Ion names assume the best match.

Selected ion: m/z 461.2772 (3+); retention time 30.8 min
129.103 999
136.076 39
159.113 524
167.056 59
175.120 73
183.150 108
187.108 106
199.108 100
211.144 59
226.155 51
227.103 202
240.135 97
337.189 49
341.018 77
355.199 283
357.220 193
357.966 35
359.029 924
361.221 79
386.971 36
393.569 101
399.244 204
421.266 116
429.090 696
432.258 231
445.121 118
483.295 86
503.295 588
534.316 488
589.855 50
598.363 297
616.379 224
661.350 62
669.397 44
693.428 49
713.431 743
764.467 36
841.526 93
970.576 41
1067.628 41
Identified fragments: 175.120 -> y1 +R; 361.221 -> y3 +SV; 432.258 -> y4 +A; 503.295 -> y5 +A; 616.379 -> y6 +L; 713.431 -> y7 +P; 357.220 -> y7^2+; 841.526 -> y8 +K; 421.266 -> y8^2+; 970.576 -> y9 +E; 1067.628 -> y10 +P; 534.316 -> y10^2+; 598.363 -> y11^2+ +K; 399.244 -> y11^3+; 187.108 -> b2 +SV; 669.397 -> b6; 589.855 -> y11-NH3^2+; 159.113 -> a2; 183.150 -> internal PL-CO; 199.108 -> internal PE-CO; 211.144 -> internal PL; 226.155 -> internal KP; 227.103 -> internal PE; 337.189 -> internal KPE-H2O; 355.199 -> internal KPE; 483.295 -> internal KPEK
Putative IDs: {"SVKPEKPLAASVR": "almost certain"}
Modified residues: none | Molecular formula: C61H108N18O18 | Theoretical neutral mass: 1380.8089 Da | From protein: Interleukin-1 receptor-associated kinase-like 2 (IRAK2, O43187) | Protein's organism: Homo sapiens | Order not shown by the fragments: S1-V2, S11-V12

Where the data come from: This one is from Homo sapiens. Fragmentation technique: HCD.